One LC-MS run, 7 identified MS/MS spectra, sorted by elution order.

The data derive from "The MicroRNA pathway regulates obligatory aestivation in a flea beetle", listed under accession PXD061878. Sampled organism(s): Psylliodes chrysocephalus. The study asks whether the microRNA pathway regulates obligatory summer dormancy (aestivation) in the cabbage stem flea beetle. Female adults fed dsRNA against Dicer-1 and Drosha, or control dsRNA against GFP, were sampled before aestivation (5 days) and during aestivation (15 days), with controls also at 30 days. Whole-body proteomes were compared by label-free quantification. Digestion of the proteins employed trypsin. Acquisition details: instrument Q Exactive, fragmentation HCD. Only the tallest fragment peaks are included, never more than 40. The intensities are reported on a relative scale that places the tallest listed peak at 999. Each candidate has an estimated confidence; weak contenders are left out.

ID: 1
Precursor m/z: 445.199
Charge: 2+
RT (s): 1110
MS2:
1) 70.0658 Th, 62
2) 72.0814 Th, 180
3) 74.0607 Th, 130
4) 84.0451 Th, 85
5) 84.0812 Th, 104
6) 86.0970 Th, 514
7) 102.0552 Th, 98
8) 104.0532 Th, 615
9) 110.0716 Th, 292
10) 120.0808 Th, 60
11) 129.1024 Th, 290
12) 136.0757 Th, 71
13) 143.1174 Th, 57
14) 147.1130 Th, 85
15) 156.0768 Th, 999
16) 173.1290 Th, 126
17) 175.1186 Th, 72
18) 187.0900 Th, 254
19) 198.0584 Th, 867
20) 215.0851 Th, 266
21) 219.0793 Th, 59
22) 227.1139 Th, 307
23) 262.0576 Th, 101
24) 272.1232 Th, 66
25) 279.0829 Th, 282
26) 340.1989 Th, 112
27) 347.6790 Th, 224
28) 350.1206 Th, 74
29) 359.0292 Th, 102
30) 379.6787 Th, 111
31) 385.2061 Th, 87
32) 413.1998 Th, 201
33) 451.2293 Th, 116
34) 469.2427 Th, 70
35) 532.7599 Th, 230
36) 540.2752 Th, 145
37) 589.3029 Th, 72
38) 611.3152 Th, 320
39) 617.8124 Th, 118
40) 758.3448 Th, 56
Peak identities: [(156.0768, "y1"), (104.0532, "immonium M"), (86.0970, "immonium L/I"), (611.3152, "y6"), (227.1139, "y2"), (110.0716, "immonium H"), (279.0829, "b2"), (215.0851, "b2-CH4SO"), (347.6790, "y7-CH4SO++"), (413.1998, "prec-CH4SO++"), (540.2752, "y5"), (451.2293, "y4-H2O"), (340.1989, "y3"), (379.6787, "y7++"), (102.0552, "immonium E"), (385.2061, "int. AAEL"), (84.0451, "immonium E-H2O"), (350.1206, "b3"), (469.2427, "y4"), (272.1232, "int. AAE"), (219.0793, "int. M(ox)A"), (758.3448, "y7")]
Peptide matches:
  MM(ox)AAELAH (98%)
Modifications: oxidation on M2; Chemical formula: C36H60N10O12S2; Bonds covered: 7 of 7

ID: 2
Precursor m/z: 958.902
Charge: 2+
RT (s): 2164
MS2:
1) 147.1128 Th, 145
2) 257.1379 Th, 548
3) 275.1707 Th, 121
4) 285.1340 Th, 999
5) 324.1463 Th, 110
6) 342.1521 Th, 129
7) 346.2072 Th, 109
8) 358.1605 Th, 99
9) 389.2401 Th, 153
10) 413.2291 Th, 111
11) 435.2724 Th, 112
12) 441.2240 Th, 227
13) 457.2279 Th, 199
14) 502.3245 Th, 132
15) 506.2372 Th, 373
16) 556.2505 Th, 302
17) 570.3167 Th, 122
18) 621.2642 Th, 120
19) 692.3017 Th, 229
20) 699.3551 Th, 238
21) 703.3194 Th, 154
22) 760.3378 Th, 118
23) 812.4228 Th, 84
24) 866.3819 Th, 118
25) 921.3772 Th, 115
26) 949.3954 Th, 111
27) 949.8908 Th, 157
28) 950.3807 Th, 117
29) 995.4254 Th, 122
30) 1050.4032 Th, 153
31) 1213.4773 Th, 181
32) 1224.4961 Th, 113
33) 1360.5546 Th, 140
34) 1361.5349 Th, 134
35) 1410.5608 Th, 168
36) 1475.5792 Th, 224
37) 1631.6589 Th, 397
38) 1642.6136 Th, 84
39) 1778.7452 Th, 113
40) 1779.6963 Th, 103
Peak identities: [(285.1340, "b2"), (257.1379, "a2"), (1631.6589, "y14"), (506.2372, "y4"), (556.2505, "b5"), (692.3017, "y6"), (441.2240, "b4"), (1475.5792, "y12"), (1213.4773, "y10"), (1410.5608, "b12"), (949.8908, "prec-NH3++"), (703.3194, "b6"), (1050.4032, "y9"), (147.1128, "y1"), (1360.5546, "y11"), (342.1521, "b3"), (995.4254, "b8"), (275.1707, "y2"), (621.2642, "y5"), (866.3819, "b7"), (921.3772, "y8"), (1778.7452, "y15"), (1224.4961, "b10"), (413.2291, "a4"), (949.3954, "prec-H2O++"), (324.1463, "b3-H2O"), (346.2072, "y3")]
Peptide matches:
  HFGVDFYENDADC(cam)AQK with an M+1 precursor (99%)
Modifications: carbamidomethylation on C13; Chemical formula: C83H114N22O29S; Bonds covered: 14 of 15

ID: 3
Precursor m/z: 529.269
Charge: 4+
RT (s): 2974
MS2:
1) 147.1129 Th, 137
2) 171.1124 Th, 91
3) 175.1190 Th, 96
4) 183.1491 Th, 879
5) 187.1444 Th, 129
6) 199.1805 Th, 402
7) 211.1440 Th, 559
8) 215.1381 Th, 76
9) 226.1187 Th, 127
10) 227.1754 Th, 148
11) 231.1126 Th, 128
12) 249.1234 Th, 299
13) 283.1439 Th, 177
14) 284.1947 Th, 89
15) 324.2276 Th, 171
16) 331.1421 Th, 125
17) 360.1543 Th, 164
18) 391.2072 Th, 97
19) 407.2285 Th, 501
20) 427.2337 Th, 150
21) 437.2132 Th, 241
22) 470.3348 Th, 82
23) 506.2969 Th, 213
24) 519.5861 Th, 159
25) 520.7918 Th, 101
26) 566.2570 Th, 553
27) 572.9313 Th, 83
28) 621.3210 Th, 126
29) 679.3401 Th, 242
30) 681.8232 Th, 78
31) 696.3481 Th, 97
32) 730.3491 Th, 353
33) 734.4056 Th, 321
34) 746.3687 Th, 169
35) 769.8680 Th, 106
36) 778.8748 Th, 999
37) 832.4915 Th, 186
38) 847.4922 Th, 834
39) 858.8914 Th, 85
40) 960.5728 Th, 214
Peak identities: [(778.8748, "y13++"), (199.1805, "a2"), (730.3491, "y12++"), (519.5861, "y13+++"), (227.1754, "b2"), (331.1421, "int. GLC(cam)"), (769.8680, "y13-H2O++"), (696.3481, "y5"), (175.1190, "y1"), (284.1947, "b3"), (858.8914, "y14++"), (572.9313, "y14+++"), (681.8232, "y11++")]
Peptide matches:
  ILGLC(cam)PPTGHSHFTLC(cam)FR with an M+1 precursor (90%)
Modifications: carbamidomethylation on C5 and carbamidomethylation on C16; Chemical formula: C95H145N27O24S2; Bonds covered: 8 of 17

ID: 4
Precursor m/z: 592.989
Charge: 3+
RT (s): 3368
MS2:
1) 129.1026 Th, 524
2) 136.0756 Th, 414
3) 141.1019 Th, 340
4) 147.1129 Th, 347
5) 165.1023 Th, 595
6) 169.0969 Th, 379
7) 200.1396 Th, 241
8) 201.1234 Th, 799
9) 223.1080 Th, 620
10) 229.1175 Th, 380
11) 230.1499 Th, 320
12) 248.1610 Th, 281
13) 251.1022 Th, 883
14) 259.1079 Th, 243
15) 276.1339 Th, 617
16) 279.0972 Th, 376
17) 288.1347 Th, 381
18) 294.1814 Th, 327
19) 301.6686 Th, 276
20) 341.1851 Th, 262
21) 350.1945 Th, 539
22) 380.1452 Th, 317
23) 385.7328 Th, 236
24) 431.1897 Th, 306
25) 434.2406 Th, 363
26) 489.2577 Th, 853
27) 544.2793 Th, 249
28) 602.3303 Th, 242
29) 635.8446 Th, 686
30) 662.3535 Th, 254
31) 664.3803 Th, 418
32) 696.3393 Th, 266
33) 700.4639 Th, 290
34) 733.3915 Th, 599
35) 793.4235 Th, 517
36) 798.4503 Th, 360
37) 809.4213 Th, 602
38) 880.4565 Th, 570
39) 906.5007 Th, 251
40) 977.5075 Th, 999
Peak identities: [(977.5075, "y8"), (489.2577, "y8++"), (201.1234, "int. DL-CO"), (635.8446, "y11++"), (276.1339, "b2"), (809.4213, "y6"), (880.4565, "y7"), (350.1945, "b6++"), (129.1026, "y1-H2O"), (288.1347, "int. WT"), (229.1175, "int. DL"), (169.0969, "int. PA"), (434.2406, "y3"), (798.4503, "b7"), (147.1129, "y1"), (141.1019, "int. PA-CO"), (294.1814, "int. PPV"), (230.1499, "y2-H2O"), (431.1897, "int. PAFD"), (248.1610, "y2"), (301.6686, "b5++"), (662.3535, "y5"), (544.2793, "int. PAFDL"), (259.1079, "b2-NH3"), (602.3303, "b5")]
Peptide matches:
  FQTKPPVPAFDLWTK with an M+2 precursor (99%)
Modifications: none; Chemical formula: C87H127N19O21; Bonds covered: 11 of 14

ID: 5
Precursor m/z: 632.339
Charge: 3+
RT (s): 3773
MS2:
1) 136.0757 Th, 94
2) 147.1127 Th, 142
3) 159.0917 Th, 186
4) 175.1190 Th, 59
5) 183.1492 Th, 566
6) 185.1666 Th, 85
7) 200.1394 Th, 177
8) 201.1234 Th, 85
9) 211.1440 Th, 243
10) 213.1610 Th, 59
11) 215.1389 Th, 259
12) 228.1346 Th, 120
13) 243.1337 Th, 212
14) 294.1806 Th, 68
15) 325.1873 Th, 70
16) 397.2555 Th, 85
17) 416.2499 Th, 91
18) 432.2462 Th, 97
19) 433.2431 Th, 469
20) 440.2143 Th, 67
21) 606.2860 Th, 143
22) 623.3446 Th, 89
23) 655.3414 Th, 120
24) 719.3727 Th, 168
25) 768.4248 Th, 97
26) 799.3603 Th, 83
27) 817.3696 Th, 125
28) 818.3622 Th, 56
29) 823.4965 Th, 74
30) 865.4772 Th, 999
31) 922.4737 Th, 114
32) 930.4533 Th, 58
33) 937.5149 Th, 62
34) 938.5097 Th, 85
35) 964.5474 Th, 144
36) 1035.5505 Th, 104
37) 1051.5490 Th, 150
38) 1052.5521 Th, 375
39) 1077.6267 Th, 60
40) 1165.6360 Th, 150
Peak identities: [(865.4772, "y7"), (183.1492, "int. PL-CO"), (433.2431, "y7++"), (215.1389, "a2"), (211.1440, "int. PL"), (243.1337, "b2"), (159.0917, "immonium W"), (719.3727, "int. PLEEHL"), (964.5474, "y8"), (606.2860, "int. PLEEH"), (147.1127, "y1"), (817.3696, "b7"), (655.3414, "y5"), (768.4248, "y6"), (397.2555, "y3"), (185.1666, "int. LV-CO"), (799.3603, "b7-H2O"), (1077.6267, "y9"), (213.1610, "int. LV"), (930.4533, "b8")]
Peptide matches:
  LEETSAWLVPLEEHLK with an M+1 precursor (99%)
Modifications: none; Chemical formula: C87H136N20O27; Bonds covered: 8 of 15

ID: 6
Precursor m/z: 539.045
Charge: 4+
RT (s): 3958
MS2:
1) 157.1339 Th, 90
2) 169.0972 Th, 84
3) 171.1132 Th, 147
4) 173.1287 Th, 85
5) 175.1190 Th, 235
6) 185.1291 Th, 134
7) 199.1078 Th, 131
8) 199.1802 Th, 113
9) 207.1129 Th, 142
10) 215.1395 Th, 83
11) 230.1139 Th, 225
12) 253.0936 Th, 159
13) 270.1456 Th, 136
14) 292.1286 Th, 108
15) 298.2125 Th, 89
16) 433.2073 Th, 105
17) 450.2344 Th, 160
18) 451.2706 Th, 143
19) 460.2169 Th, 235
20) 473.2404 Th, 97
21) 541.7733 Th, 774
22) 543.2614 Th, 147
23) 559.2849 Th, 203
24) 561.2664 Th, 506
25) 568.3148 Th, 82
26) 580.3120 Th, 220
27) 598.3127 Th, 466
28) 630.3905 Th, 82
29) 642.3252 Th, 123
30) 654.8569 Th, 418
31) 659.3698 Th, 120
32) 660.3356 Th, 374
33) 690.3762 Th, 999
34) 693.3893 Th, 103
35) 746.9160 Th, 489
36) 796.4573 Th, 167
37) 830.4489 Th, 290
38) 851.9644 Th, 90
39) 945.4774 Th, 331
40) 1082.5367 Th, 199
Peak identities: [(690.3762, "y11++"), (541.7733, "y8++"), (561.2664, "b5"), (746.9160, "y12++"), (598.3127, "y9++"), (654.8569, "y10++"), (660.3356, "b6"), (945.4774, "y7"), (830.4489, "y6"), (460.2169, "int. PAYQ"), (175.1190, "y1"), (580.3120, "y4"), (559.2849, "int. PAYQV"), (1082.5367, "y8"), (796.4573, "y13++"), (253.0936, "int. HD"), (543.2614, "b5-H2O"), (171.1132, "a2"), (451.2706, "y3"), (270.1456, "b3"), (185.1291, "int. LA"), (199.1078, "b2"), (642.3252, "b6-H2O"), (292.1286, "int. YQ"), (433.2073, "b4"), (693.3893, "y5"), (473.2404, "y7++"), (851.9644, "y14-NH3++"), (157.1339, "int. LA-CO"), (298.2125, "int. LAL"), (169.0972, "int. PA")]
Peptide matches:
  TPAYQVLALLHDHLEYIR with an M+1 precursor (99%)
Modifications: none; Chemical formula: C100H154N26O27; Bonds covered: 15 of 17

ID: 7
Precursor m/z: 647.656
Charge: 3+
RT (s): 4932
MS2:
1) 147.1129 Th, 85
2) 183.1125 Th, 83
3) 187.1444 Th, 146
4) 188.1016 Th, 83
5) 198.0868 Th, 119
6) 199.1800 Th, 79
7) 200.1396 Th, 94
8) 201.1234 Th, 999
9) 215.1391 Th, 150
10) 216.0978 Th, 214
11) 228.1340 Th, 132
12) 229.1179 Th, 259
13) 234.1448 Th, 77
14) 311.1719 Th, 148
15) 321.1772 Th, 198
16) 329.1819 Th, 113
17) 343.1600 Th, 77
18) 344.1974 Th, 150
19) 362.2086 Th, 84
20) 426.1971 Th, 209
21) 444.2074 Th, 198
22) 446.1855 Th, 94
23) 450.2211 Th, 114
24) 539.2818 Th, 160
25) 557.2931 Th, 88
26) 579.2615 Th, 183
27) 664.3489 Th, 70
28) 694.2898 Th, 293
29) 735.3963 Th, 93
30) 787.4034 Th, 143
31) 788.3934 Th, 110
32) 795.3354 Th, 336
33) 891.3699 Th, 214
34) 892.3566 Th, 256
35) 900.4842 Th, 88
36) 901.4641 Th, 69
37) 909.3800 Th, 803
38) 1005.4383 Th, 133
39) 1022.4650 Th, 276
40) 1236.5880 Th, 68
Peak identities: [(201.1234, "a2"), (909.3800, "y8"), (795.3354, "y7"), (694.2898, "y6"), (1022.4650, "y9"), (229.1179, "b2"), (892.3566, "y8-NH3"), (891.3699, "y8-H2O"), (216.0978, "int. NT"), (426.1971, "b4-H2O"), (321.1772, "y3"), (444.2074, "b4"), (579.2615, "y5"), (539.2818, "b5-H2O"), (344.1974, "int. TIF-H2O"), (215.1391, "int. TI"), (311.1719, "int. LNT-H2O"), (187.1444, "int. TI-CO"), (787.4034, "b7-H2O"), (1005.4383, "y9-NH3"), (228.1340, "int. LN"), (198.0868, "int. NT-H2O"), (450.2211, "y4"), (329.1819, "int. LNT"), (446.1855, "y8-H2O++"), (200.1396, "int. LN-CO"), (900.4842, "b8-H2O"), (557.2931, "b5"), (147.1129, "y1"), (362.2086, "int. TIF"), (188.1016, "int. NT-CO"), (234.1448, "y2"), (343.1600, "b3"), (901.4641, "b8-NH3"), (1236.5880, "y11")]
Peptide matches:
  DLNTIFTLINTDEESSK with an M+1 precursor (99%)
Modifications: none; Chemical formula: C83H134N20O33; Bonds covered: 14 of 16